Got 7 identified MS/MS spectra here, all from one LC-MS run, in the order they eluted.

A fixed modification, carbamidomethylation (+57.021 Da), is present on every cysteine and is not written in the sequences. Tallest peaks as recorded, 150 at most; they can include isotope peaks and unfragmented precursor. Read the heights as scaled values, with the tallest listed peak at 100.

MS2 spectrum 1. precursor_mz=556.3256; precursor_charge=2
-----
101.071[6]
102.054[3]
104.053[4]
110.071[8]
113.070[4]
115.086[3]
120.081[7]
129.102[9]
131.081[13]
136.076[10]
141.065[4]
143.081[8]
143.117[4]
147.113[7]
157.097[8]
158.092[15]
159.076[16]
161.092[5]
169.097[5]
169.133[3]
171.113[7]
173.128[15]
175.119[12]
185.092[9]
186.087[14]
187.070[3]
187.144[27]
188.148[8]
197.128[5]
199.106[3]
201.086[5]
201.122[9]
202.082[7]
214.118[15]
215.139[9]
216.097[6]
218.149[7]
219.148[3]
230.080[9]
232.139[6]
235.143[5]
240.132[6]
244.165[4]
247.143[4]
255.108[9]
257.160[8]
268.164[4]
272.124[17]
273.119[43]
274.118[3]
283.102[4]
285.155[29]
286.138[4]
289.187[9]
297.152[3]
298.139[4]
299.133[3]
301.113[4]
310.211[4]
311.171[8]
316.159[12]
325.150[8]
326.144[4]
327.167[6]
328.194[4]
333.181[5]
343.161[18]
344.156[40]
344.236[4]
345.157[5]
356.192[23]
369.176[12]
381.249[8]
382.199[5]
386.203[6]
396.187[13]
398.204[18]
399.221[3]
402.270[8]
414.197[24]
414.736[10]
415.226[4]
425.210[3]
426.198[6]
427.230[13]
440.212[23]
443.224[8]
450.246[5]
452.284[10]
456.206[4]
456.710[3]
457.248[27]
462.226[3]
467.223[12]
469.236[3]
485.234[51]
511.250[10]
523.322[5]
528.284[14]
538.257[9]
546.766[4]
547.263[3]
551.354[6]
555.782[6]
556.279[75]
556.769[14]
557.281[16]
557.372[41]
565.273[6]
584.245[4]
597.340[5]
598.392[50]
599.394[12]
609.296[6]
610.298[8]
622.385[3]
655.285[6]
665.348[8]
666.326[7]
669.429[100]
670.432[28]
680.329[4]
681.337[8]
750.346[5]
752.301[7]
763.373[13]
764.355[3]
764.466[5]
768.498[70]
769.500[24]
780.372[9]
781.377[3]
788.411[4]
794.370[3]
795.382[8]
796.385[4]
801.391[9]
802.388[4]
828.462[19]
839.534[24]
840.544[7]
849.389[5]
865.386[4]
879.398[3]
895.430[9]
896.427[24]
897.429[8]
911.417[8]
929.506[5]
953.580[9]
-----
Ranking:
  ASNAVAPVLAAK - 99%
Backbone bonds with an ion: 9 of 11
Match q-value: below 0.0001
Order taken from the database: A1-S2, P7-V8
Annotated peaks: 129.102: y1-H2O, 131.081: a2, 141.065: b2-H2O, 147.113: y1, 159.076: b2, 201.122: y2-NH3, 218.149: y2, 255.108: b3-H2O, 268.164: internal VAP, 273.119: b3, 285.155: internal NAV, 289.187: y3, 310.211: internal PVL, 316.159: a4, 326.144: b4-H2O, 344.156: b4, 345.157: b4 isotope, 356.192: internal NAVA, 381.249: internal APVL, 402.270: y4, 425.210: b5-H2O, 426.198: b5-NH3, 443.224: b5, 452.284: internal PVLAA, 598.392: y6, 599.394: y6 isotope, 669.429: y7, 670.432: y7 isotope, 768.498: y8, 769.500: y8 isotope, 839.534: y9, 840.544: y9 isotope, 953.580: y10

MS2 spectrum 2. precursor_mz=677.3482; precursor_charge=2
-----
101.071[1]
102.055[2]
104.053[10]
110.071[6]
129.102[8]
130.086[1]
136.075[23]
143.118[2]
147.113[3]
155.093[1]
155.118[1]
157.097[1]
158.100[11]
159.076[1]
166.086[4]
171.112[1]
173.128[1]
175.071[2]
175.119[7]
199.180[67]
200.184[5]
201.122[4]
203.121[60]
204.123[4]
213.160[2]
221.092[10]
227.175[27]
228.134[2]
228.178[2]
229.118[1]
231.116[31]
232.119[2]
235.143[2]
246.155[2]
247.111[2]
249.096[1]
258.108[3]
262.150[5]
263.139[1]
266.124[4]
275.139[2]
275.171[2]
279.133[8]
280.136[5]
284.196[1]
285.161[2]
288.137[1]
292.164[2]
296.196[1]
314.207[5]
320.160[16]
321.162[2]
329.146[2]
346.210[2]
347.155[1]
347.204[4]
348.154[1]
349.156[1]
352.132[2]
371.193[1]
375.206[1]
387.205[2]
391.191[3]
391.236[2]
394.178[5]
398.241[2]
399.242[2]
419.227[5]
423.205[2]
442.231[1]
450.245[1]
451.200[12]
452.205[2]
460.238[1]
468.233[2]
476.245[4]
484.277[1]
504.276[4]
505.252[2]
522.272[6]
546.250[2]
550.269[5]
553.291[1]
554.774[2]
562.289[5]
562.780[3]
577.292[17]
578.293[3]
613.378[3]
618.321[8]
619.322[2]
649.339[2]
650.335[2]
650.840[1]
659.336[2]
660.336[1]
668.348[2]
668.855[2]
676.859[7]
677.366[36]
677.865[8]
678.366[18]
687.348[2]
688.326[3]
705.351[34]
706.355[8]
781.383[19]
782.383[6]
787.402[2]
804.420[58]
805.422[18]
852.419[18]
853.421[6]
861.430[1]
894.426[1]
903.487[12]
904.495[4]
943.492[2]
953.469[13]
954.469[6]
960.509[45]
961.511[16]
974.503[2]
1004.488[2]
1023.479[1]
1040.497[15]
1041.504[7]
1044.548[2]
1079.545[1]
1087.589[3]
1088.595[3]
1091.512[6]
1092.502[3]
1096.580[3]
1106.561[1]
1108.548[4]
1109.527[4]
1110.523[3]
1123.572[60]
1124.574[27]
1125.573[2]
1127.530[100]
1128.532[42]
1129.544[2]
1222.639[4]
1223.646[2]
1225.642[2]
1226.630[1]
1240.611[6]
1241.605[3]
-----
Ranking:
  MVYGVVQTETAR - 99%
Backbone bonds with an ion: 11 of 11
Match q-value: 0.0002
Order taken from the database: none
Annotated peaks: 101.071: imm. Q, 102.055: imm. E, 104.053: imm. M, 129.102: internal GV-CO, 136.075: imm. Y, 157.097: internal GV, 175.119: y1, 203.121: a2, 204.123: a2 isotope, 221.092: internal YG, 228.134: internal VQ, 231.116: b2, 232.119: b2 isotope, 235.143: internal VY-CO, 246.155: y2, 263.139: internal VY, 320.160: internal VYG, 321.162: internal VYG isotope, 347.204: y3, 394.178: b3, 419.227: internal VYGV, 423.205: a4, 451.200: b4, 452.205: b4 isotope, 476.245: y4, 522.272: a5, 550.269: b5, 562.289: y10²⁺, 577.292: y5, 578.293: y5 isotope, 649.339: b6, 687.348: y6-H2O, 688.326: y6-NH3, 705.351: y6, 706.355: y6 isotope, 804.420: y7, 805.422: y7 isotope, 903.487: y8, 904.495: y8 isotope, 960.509: y9, 961.511: y9 isotope, 1091.512: b10-NH3, 1123.572: y10, 1124.574: y10 isotope, 1125.573: y10 2nd isotope, 1222.639: y11, 1223.646: y11 isotope
Probably mixed in: IISSTAYNLESR, 2+, precursor 677.36. Ions: 227.175: b2, 262.150: y2, 314.207: b3, 391.191: y3, 504.276: y4, 618.321: y5, 781.383: y6, 852.419: y7, 953.469: y8, 1040.497: y9, 1127.530: y10, 1240.611: y11

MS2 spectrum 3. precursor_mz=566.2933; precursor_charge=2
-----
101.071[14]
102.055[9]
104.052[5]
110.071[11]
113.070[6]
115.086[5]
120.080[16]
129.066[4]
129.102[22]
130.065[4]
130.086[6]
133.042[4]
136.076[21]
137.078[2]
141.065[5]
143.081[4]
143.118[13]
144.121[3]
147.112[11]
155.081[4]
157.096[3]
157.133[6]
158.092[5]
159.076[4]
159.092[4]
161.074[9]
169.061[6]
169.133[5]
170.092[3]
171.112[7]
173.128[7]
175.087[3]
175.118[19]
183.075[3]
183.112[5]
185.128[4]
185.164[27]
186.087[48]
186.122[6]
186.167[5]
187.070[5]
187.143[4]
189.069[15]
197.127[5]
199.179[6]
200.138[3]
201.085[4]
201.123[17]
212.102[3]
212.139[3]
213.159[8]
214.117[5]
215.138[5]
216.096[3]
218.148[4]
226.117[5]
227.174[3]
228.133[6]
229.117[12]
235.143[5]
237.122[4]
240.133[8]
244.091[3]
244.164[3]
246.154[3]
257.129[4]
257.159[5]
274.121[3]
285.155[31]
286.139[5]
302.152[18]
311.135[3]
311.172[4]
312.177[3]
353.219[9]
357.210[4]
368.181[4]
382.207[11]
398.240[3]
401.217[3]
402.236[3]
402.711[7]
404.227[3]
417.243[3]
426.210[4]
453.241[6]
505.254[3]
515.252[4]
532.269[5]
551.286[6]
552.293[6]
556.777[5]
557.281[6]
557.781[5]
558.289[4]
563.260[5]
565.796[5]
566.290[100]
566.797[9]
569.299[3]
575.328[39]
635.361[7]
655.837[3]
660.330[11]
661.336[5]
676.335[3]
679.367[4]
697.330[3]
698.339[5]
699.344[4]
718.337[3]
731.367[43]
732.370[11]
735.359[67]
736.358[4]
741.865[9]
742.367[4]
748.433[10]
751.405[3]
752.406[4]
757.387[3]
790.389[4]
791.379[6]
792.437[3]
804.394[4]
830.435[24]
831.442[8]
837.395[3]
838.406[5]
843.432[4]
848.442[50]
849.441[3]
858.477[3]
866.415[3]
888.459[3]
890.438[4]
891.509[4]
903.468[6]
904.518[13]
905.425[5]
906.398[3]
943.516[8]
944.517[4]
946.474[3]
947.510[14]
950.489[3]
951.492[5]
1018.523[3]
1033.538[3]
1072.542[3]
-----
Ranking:
  GMLVAQDLER - 99%
Backbone bonds with an ion: 7 of 9
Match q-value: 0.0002
Order taken from the database: G1-M2, L8-E9
Annotated peaks: 101.071: imm. Q, 102.055: imm. E, 104.052: imm. M, 158.092: y1-NH3, 161.074: a2, 175.118: y1, 189.069: b2, 302.152: b3, 401.217: b4, 417.243: y3, 532.269: y4, 566.290: parent²⁺, 566.797: parent²⁺ isotope, 660.330: y5, 661.336: y5 isotope, 697.330: b7-H2O, 731.367: y6, 732.370: y6 isotope, 830.435: y7, 831.442: y7 isotope, 943.516: y8, 944.517: y8 isotope
Probably mixed in: ANVICPGFVR, 2+, precursor 566.80. Ions: 186.087: b2, 285.155: b3, 398.240: b4, 575.328: y5, 735.359: y6, 848.442: y7, 947.510: y8

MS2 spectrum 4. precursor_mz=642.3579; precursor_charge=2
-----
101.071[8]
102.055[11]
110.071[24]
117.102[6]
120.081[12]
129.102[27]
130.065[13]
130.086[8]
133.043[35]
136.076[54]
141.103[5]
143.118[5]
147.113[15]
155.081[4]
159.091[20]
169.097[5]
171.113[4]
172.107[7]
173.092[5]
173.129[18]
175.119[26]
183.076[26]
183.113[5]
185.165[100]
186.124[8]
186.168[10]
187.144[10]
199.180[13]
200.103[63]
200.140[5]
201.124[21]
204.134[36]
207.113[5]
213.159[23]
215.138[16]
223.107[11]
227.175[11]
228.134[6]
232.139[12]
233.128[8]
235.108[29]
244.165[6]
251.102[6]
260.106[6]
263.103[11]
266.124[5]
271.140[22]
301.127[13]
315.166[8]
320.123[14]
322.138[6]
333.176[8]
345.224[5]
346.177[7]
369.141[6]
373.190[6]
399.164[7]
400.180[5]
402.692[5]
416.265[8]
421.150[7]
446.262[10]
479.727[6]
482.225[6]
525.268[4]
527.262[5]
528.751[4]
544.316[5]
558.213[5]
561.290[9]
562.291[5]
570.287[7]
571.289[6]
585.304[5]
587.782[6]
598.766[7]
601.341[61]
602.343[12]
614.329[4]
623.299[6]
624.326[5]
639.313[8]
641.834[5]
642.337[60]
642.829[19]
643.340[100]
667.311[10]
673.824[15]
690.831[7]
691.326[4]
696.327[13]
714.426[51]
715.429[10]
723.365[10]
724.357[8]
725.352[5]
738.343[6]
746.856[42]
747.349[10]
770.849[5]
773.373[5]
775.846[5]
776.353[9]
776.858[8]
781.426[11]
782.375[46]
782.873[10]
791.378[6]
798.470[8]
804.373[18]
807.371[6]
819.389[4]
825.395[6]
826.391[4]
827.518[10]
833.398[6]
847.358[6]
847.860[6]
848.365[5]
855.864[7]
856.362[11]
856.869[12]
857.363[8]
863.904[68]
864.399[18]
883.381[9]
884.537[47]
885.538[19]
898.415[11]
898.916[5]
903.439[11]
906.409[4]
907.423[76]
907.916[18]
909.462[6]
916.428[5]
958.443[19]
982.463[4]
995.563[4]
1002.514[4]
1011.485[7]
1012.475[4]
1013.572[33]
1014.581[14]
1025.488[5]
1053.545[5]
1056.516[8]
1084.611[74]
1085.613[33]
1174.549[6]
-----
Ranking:
  AQAEGLLGQALGR - 99%
Backbone bonds with an ion: 11 of 12
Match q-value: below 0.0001
Order taken from the database: A1-Q2
Annotated peaks: 101.071: imm. Q, 102.055: imm. E, 172.107: a2, 175.119: y1, 183.076: b2-NH3, 200.103: b2, 232.139: y2, 271.140: b3, 345.224: y3, 400.180: b4, 416.265: y4, 544.316: y5, 570.287: b6, 601.341: y6, 602.343: y6 isotope, 714.426: y7, 715.429: y7 isotope, 723.365: b8-NH3, 827.518: y8, 884.537: y9, 885.538: y9 isotope, 995.563: y10-H2O, 1013.572: y10, 1014.581: y10 isotope, 1084.611: y11, 1085.613: y11 isotope
Probably mixed in: DFGYVTAGDVVHGQYGSR, 3+, precursor 643.31. Ions: 263.103: b2, 320.123: b3, 667.311: y6, 804.373: y7, 903.439: y8, 1002.514: y9

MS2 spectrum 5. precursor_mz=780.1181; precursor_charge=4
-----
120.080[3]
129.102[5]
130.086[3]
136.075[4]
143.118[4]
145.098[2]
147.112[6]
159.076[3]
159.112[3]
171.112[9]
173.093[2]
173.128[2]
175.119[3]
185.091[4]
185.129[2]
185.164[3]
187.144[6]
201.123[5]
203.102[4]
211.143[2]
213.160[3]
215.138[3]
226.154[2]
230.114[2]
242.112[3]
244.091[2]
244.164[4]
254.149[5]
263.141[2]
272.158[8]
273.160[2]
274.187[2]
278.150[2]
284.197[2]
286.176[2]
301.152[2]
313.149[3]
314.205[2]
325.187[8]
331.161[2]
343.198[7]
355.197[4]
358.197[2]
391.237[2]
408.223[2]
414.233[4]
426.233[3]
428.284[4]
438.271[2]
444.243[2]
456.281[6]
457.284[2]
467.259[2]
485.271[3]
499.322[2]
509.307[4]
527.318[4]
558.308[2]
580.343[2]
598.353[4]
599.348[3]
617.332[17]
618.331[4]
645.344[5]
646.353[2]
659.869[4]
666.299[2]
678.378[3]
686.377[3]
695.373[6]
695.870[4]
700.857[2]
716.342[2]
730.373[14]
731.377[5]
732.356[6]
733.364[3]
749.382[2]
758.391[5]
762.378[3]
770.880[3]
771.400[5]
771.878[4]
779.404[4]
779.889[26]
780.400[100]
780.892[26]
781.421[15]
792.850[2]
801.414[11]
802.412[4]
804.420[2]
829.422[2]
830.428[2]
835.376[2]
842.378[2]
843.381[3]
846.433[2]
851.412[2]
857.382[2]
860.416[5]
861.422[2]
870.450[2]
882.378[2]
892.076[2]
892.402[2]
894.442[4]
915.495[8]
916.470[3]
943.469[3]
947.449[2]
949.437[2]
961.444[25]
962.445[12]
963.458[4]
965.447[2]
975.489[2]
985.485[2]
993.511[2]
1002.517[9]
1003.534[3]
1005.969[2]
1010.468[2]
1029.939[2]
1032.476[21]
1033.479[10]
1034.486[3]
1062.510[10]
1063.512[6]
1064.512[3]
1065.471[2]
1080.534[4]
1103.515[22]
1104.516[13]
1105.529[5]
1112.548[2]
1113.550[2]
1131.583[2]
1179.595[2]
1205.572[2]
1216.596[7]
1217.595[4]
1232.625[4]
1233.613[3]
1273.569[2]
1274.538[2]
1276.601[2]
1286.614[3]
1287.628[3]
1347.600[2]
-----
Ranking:
  LGTTAGAYDDWHEGKDPAGITTQDPELMK - 90%
Backbone bonds with an ion: 13 of 28
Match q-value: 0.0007
Order taken from the database: L1-G2, T4-A5, G6-A7, Y8-D16, P17-A18, G19-I20, P25-E26
Annotated peaks: 129.102: y1-H2O, 130.086: y1-NH3, 136.075: imm. Y, 143.118: a2, 147.112: y1, 171.112: b2, 230.114: internal TAG, 244.164: a3, 254.149: b3-H2O, 272.158: b3, 273.160: b3 isotope, 278.150: y2, 301.152: internal GKD, 313.149: internal TTQ-H2O, 331.161: internal TTQ, 343.198: internal AGIT, 355.197: b4-H2O, 391.237: y3, 426.233: b5-H2O, 444.243: b5, 617.332: y5, 618.331: y5 isotope, 700.857: y13²⁺, 732.356: y6, 733.364: y6 isotope, 792.850: b15-H2O²⁺, 843.381: y7-NH3, 860.416: y7, 861.422: y7 isotope, 892.076: y24³⁺, 892.402: y24³⁺ isotope, 949.437: y26³⁺, 1062.510: y9, 1063.512: y9 isotope, 1064.512: y9 2nd isotope, 1232.625: y11, 1273.569: y22²⁺, 1286.614: y12-NH3, 1287.628: y12-NH3 isotope

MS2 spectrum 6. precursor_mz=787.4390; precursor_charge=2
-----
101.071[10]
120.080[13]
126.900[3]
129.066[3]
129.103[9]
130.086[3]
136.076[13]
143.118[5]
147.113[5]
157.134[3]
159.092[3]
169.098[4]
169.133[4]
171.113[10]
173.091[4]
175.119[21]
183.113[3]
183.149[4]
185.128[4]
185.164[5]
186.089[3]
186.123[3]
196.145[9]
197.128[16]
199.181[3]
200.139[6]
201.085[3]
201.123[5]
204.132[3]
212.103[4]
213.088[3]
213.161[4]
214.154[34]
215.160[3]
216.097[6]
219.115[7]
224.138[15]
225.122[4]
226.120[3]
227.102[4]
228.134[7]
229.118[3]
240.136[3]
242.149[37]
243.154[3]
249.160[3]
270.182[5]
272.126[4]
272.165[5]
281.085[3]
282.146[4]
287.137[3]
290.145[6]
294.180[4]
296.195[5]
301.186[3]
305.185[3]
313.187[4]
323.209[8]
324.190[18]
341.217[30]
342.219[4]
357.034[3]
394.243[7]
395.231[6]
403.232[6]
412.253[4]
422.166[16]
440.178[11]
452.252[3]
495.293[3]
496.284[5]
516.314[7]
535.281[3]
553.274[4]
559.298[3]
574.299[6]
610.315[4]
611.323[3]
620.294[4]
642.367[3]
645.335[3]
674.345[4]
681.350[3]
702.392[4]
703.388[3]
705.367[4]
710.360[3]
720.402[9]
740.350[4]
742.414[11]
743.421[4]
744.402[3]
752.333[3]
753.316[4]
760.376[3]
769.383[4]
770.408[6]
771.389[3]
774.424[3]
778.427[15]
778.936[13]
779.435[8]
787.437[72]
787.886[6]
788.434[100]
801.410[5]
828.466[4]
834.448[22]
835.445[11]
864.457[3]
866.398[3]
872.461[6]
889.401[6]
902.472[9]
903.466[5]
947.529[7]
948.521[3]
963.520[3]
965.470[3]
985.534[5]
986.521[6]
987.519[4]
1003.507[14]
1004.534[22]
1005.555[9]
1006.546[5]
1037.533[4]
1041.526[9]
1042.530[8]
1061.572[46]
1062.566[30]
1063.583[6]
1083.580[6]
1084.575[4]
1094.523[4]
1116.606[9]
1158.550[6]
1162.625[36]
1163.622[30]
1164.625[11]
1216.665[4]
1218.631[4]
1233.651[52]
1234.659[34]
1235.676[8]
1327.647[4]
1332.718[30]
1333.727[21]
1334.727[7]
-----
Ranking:
  QLVATGGLNGFLLDR - 99%
Backbone bonds with an ion: 11 of 14
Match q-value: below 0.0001
Order taken from the database: Q1-L2, G10-F11
Annotated peaks: 101.071: a1, 120.080: imm. F, 143.118: internal VA-CO, 171.113: internal VA, 173.091: internal AT, 175.119: y1, 185.164: internal LV-CO, 200.139: internal LN-CO, 201.123: internal LD-CO, 213.161: internal LV, 214.154: a2, 215.160: a2 isotope, 216.097: internal TGG, 224.138: b2-H2O, 225.122: b2-NH3, 228.134: internal LN, 229.118: internal LD, 242.149: b2, 243.154: b2 isotope, 290.145: y2, 323.209: b3-H2O, 324.190: b3-NH3, 341.217: b3, 342.219: b3 isotope, 394.243: b4-H2O, 395.231: b4-NH3, 403.232: y3, 412.253: b4, 495.293: b5-H2O, 516.314: y4, 610.315: b7-NH3, 611.323: b7-NH3 isotope, 702.392: y6-H2O, 720.402: y6, 778.427: parent-H2O²⁺, 787.437: parent²⁺, 834.448: y7, 835.445: y7 isotope, 947.529: y8, 1041.526: b11-NH3, 1042.530: b11-NH3 isotope, 1061.572: y10, 1062.566: y10 isotope, 1162.625: y11, 1163.622: y11 isotope, 1164.625: y11 2nd isotope, 1233.651: y12, 1234.659: y12 isotope, 1332.718: y13, 1333.727: y13 isotope, 1334.727: y13 2nd isotope

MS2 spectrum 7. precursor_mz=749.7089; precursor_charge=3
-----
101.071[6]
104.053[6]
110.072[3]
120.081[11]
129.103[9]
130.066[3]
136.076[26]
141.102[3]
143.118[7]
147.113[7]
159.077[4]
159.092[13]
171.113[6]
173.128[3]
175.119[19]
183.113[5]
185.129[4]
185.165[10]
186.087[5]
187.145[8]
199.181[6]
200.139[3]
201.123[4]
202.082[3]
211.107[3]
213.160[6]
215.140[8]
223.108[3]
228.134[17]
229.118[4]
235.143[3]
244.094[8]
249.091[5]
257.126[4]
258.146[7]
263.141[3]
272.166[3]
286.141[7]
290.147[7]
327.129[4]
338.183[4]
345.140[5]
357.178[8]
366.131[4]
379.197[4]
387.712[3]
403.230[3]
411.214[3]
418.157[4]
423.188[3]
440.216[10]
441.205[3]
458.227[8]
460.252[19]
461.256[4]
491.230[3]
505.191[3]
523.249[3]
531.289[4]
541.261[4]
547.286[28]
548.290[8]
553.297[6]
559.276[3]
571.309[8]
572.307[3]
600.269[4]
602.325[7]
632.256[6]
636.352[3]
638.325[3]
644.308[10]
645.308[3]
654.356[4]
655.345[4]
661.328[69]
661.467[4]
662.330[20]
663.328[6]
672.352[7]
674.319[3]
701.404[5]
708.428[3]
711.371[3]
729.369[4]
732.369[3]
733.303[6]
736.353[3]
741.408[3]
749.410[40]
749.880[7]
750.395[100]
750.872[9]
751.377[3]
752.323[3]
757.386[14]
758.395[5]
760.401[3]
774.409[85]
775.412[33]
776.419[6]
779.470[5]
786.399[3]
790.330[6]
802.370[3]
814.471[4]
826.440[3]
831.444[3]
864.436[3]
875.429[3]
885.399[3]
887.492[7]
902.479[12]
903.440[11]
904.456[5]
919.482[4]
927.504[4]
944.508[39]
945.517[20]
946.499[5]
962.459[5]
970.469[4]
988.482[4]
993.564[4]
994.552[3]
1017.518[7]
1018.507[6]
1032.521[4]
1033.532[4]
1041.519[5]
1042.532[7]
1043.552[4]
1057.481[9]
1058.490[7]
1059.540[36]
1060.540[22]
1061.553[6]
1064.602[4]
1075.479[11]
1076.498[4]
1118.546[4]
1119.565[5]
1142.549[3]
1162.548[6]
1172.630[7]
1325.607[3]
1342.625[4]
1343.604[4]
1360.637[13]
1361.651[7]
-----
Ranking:
  INETLTGGSDSIDGILNSGIDR - 99%
Backbone bonds with an ion: 18 of 21
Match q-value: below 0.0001
Order taken from the database: I1-N2, S9-S11
Annotated peaks: 143.118: internal GI-CO, 159.077: internal TG, 171.113: internal GI, 173.128: internal SI-CO, 175.119: y1, 183.113: internal SI-H2O, 187.145: internal TL-CO, 200.139: a2, 201.123: internal SI, 202.082: internal NS, 211.107: b2-NH3, 215.140: internal TL, 228.134: b2, 229.118: internal ID, 244.094: internal NE, 258.146: internal SGI, 286.141: internal IDG, 290.147: y2, 327.129: internal NET-H2O, 345.140: internal NET, 357.178: b3, 379.197: y7-NH3²⁺, 387.712: y7²⁺, 403.230: y3, 440.216: b4-H2O, 441.205: b4-NH3, 458.227: b4, 460.252: y4, 461.256: y4 isotope, 547.286: y5, 548.290: y5 isotope, 553.297: b5-H2O, 571.309: b5, 572.307: b5 isotope, 644.308: y6-NH3, 645.308: y6-NH3 isotope, 654.356: b6-H2O, 661.328: y6, 662.330: y6 isotope, 663.328: y6 2nd isotope, 672.352: b6, 711.371: b7-H2O, 729.369: b7, 757.386: y7-NH3, 758.395: y7-NH3 isotope, 774.409: y7, 775.412: y7 isotope, 776.419: y7 2nd isotope, 786.399: b8, 887.492: y8, 927.504: y9-NH3, 944.508: y9, 945.517: y9 isotope, 1041.519: y10-H2O, 1042.532: y10-NH3, 1057.481: b11-H2O, 1058.490: b11-H2O isotope, 1059.540: y10, 1060.540: y10 isotope, 1075.479: b11, 1172.630: y11, 1342.625: b14-H2O, 1343.604: b14-NH3, 1360.637: b14, 1361.651: b14 isotope

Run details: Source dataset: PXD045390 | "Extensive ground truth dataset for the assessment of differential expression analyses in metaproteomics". Proteolysis: trypsin. Spectra were recorded on Orbitrap Exploris 480 using HCD fragmentation.